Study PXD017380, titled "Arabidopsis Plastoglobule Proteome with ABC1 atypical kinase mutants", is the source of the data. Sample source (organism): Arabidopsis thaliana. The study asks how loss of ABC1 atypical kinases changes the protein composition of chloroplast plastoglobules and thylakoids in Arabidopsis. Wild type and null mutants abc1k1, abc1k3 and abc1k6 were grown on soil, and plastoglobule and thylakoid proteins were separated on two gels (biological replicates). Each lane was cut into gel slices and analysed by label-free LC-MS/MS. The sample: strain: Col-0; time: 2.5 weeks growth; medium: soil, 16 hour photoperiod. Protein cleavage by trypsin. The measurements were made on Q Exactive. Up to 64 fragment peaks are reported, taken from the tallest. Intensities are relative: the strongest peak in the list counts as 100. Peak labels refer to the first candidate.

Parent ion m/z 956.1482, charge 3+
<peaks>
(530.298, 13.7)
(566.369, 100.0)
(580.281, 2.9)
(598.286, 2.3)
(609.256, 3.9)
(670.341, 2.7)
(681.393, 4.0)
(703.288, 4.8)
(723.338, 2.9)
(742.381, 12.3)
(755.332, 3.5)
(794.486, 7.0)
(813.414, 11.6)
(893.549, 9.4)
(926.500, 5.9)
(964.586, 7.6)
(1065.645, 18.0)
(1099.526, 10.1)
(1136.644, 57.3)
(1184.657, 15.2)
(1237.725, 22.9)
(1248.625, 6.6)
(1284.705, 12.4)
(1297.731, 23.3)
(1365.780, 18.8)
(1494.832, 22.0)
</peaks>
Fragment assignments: 566.369 y5, 681.393 y6 +D, 794.486 y7 +L, 893.549 y8 +V, 964.586 y9 +A, 1065.645 y10 +T, 1237.725 y12 +TA, 1365.780 y13 +Q, 1494.832 y14 +E, 926.500 y17 2+ +EDL, 1248.625 y23 2+, 670.341 b7
Leading candidate: VAAEADLDTEEDLEQTATAVLDPPKPK
Reliability: fairly confident, 90%
PTMs: none; Chemical formula: C123H200N30O48; Precursor error: +3.4 ppm; Bond coverage: 12 of 26; Stretches of unproven order: V1-E4, A5-L7, D8-E10, E11-L13, T16-A17, P23-K27